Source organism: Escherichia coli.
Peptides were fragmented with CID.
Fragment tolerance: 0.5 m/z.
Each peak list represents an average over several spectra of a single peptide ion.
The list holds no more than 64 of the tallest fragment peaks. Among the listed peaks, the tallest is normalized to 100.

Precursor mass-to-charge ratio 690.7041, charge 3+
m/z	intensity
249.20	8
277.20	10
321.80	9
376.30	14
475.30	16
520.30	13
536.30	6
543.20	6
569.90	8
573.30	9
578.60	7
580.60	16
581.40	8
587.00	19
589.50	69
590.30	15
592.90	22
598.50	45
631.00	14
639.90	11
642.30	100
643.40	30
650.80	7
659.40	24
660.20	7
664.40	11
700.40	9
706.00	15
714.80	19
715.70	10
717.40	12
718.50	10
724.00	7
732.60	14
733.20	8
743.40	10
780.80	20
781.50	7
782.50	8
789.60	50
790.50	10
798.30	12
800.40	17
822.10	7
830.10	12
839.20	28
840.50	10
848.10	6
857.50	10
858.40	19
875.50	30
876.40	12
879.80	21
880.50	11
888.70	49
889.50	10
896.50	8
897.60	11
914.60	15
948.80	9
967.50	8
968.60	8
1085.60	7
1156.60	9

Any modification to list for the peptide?
Nope.

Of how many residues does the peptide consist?
It has 19 residues.

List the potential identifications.
IYVVNQGTPLANGTPEQIR
Confidence in the match: confident

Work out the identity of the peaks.
249.20 = a2, 277.20 = b2, 321.80 = y5^2+, 376.30 = b3, 475.30 = b4, 543.20 = b10^2+, 569.90 = b11-18^2+, 589.50 = b5, 598.50 = y11^2+, 642.30 = y5, 643.40 = y5 iso1, 664.40 = b13^2+, 700.40 = b6-17, 706.00 = b14-18^2+, 714.80 = b14^2+, 717.40 = b6, 732.60 = y14-18^2+, 743.40 = y6, 782.50 = y7-18, 789.60 = y15-18^2+, 798.30 = y15^2+, 800.40 = y7, 848.10 = y16^2+, 857.50 = b8-18, 858.40 = b8-17, 875.50 = b8, 876.40 = b8 iso1, 888.70 = y17-18^2+, 896.50 = y8-18, 897.60 = y17^2+, 914.60 = y8, 948.80 = b18^2+, 967.50 = y9-18, 1085.60 = b10, 1156.60 = b11